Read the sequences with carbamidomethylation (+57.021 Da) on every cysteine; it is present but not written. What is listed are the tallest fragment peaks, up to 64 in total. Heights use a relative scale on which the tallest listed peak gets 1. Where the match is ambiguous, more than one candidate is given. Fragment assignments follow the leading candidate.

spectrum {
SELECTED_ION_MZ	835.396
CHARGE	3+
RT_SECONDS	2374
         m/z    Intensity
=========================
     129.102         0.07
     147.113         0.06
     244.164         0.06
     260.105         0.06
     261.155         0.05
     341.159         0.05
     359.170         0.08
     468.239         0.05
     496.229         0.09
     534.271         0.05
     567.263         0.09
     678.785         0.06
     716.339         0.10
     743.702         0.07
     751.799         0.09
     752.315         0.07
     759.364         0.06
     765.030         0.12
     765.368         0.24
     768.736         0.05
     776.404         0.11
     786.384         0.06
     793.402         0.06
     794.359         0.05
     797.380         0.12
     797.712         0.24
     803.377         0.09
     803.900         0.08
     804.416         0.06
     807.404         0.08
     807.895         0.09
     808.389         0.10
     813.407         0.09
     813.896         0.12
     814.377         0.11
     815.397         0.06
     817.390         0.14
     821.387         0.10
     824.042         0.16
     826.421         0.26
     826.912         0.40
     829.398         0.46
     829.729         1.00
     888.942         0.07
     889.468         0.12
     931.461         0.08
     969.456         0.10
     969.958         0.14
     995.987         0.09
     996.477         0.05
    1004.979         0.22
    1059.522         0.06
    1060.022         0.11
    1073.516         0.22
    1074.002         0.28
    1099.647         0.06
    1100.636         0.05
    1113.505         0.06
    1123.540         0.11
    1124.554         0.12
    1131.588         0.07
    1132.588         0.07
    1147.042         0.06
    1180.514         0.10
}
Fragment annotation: y1 at 147.113, y2 at 261.155, y4 at 534.271, y6 at 776.404, y16^2 at 969.456, y17^2 at 1004.979, y18^2 at 1073.516, y19^2 at 1147.042, y19^3 at 765.030, y20^3 at 797.380, b3 at 359.170, b4 at 496.229, b5 at 567.263, b13^2 at 751.799, y1-H2O at 129.102, y17-NH3^2 at 996.477, b3-H2O at 341.159, b19-H2O^2 at 1113.505, prec-H2O^3 at 829.398, prec-NH3^3 at 829.729, y19^3+i at 765.368, y20^3+i at 797.712, y16^2+i at 969.958
Top candidate: NPFHASCWNTSAELLNKSWNK
ID confidence: 90%
Modifications: only the fixed ones | Explained intensity: 48% | Measured neutral mass: 2503.166 Da

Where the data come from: Conditions of this sample: run type: standard. For these spectra the fragmentation method was HCD. These are synthetic peptides, not a digest.